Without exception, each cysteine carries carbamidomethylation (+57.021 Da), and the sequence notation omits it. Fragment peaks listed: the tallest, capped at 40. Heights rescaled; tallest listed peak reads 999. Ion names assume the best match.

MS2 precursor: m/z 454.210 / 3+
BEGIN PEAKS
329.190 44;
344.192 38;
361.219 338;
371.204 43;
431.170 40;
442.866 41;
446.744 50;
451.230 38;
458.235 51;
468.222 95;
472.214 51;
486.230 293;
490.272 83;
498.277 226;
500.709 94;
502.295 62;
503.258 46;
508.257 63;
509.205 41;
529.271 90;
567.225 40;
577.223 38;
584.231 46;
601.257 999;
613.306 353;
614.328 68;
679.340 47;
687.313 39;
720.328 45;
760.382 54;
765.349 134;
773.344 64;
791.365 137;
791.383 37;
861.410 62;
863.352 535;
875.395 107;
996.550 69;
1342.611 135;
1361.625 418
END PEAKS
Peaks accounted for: 329.190 is a3, 344.192 is y3-NH3, 361.219 is y3, 458.235 is a4, 468.222 is b4-H2O, 472.214 is int RAED, 486.230 is b4, 498.277 is y4, 500.709 is b8 2+, 584.231 is b5-NH3, 601.257 is b5, 613.306 is y5, 863.352 is b7, 875.395 is y7
Leading candidate: ERAEDFDHVSR (0.99)
Modifications: none
Chemical formula: C56H85N19O21
Theoretical neutral mass: 1359.6167 Da
Share of listed intensity explained: 62%
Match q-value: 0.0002
Residues whose order the peaks leave open: E1-E4, V9-R11

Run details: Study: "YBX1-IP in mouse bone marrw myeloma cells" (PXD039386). The origin of the sample is Mus musculus. Recorded for this sample: material: bone marrow myeloma cells; treatment: immunoprecipitation with anti-YBX1 antibody; extract: YBX1 immunoprecipitate, in-gel trypsin digest. Peptides were produced with trypsin as the protease. Spectra from Q Exactive HF, fragmentation method CID.